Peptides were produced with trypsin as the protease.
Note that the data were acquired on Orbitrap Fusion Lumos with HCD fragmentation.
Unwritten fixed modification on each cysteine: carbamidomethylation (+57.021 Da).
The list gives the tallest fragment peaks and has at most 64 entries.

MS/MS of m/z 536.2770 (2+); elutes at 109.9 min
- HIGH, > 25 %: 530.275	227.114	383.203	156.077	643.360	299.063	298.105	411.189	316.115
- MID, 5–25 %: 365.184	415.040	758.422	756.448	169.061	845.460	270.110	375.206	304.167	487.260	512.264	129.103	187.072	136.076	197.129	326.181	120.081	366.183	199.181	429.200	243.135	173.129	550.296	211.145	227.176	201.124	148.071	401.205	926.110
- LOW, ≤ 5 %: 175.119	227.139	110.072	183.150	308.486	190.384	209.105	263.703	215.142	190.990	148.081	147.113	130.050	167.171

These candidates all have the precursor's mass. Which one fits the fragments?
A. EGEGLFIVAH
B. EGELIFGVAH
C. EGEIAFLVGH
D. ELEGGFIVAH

Select B (EGELIFGVAH). The counts of b and y ions that match are 6 for A, 10 for B, 6 for C and 6 for D.

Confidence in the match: 99%
Fragment annotation: 530.275 is y5, 227.114 is y2, 383.203 is y4, 156.077 is y1, 643.360 is y6, 298.105 is b3-H2O, 411.189 is b4-H2O, 316.115 is b3, 756.448 is y7, 169.061 is b2-H2O, 375.206 is internal FGVA, 304.167 is internal FGV, 187.072 is b2, 326.181 is y3, 120.081 is immonium F, 199.181 is internal LI-CO, 429.200 is b4, 243.135 is internal EL, 227.176 is internal LI, 401.205 is a4, 110.072 is immonium H, 209.105 is y2-H2O